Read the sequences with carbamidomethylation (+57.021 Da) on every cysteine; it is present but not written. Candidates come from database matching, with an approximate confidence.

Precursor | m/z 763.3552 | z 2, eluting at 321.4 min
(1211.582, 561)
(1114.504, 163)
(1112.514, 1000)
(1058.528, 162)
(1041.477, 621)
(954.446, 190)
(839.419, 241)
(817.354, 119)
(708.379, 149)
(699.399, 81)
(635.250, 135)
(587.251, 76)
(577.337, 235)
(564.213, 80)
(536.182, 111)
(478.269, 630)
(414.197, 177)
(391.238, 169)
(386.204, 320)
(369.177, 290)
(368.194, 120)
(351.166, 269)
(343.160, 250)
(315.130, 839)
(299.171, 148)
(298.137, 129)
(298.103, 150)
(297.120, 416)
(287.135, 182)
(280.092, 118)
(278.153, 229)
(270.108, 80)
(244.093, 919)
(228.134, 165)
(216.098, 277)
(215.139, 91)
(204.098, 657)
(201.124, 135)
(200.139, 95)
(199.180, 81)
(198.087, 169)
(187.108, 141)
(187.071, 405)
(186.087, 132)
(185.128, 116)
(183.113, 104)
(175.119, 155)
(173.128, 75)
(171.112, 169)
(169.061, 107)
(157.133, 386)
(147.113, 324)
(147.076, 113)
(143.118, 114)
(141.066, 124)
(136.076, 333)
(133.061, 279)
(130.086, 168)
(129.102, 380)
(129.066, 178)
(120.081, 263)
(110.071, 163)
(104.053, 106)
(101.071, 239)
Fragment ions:
101.071 imm(Q)
104.053 imm(M)
129.102 y1-H2O
130.086 y1-NH3
143.118 VA-CO internal
147.113 y1
169.061 b2-H2O
171.112 VA internal
173.128 SL-CO internal
183.113 SL-H2O internal
187.071 b2
187.108 VS internal
200.139 QV-CO internal
201.124 SL internal
216.098 N[+0.9840]Q-CO internal
228.134 QV internal
244.093 N[+0.9840]Q internal
278.153 y2
287.135 a3
297.120 b3-H2O
298.103 b3-NH3
299.171 QVA internal
315.130 b3
343.160 N[+0.9840]QV internal
386.204 a4
391.238 y3
414.197 b4
478.269 y4
577.337 y5
708.379 y6
839.419 y7
954.446 y8
1041.477 y9
1112.514 y10
1211.582 y11
Assignment: AN[+0.9840]QVASDMMVSLMK (moderate, 65%) or ANQ[+0.9840]VASDMMVSLMK (very low, 30%)
The fragments leave the site open.
From protein: A-kinase anchor protein 4 (AKAP4, Q5JQC9); Neutral mass: 1524.696 Da

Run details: Species sampled: Homo sapiens. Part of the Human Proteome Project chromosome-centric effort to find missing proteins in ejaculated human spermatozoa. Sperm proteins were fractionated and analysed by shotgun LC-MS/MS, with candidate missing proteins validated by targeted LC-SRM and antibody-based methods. The sample: material: ejaculated spermatozoa. Ion dissociation was performed by HCD.